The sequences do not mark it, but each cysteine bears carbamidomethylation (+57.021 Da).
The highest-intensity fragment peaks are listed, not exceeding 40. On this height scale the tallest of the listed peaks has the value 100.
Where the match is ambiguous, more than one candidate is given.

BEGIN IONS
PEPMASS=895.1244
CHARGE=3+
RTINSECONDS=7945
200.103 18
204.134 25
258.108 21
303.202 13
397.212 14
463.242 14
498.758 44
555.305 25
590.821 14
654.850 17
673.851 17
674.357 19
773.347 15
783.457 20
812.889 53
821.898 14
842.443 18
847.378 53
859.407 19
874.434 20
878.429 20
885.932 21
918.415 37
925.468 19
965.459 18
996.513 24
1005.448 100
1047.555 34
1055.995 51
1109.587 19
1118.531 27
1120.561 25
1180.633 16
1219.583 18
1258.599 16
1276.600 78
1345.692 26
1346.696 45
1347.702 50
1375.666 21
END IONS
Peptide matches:
1) QAKPIADSNAIAQVGTISAGNDEEVGK - very high, 98%
Calculated monoisotopic mass: 2682.3461 Da
Precursor mass error: +2.0 ppm
Bond coverage: 14 of 26
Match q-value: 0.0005
Cleavage: one end was not made by the enzyme
Fragment ions:
| m/z | ion |
|---|---|
| 1005.448 | y10+ |
| 1276.600 | y13+ |
| 847.378 | y8+ |
| 498.758 | b10++ |
| 918.415 | y9+ |
| 1118.531 | y11+ |
| 555.305 | b11++ |
| 204.134 | y2+ |
| 996.513 | b10+ |
| 1375.666 | y14+ |
| 1109.587 | b11+ |
| 925.468 | b9+ |
| 1219.583 | y12+ |
| 200.103 | b2+ |
| 654.850 | b13++ |
| 1258.599 | y13-H2O+ |
| 1180.633 | b12+ |
| 590.821 | b12++ |
| 397.212 | b8-H2O++ |
| 463.242 | b9++ |
| 303.202 | y3+ |

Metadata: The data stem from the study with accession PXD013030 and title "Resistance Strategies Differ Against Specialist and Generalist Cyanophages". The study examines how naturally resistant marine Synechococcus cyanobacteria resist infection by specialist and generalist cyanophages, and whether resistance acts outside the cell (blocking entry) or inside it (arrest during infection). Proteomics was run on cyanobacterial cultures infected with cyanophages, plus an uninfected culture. Experimental condition: organism: Synechococcus; treatment: cyanophage infection. Proteins were digested with trypsin. Precursors were fragmented using HCD; instrument: Q Exactive.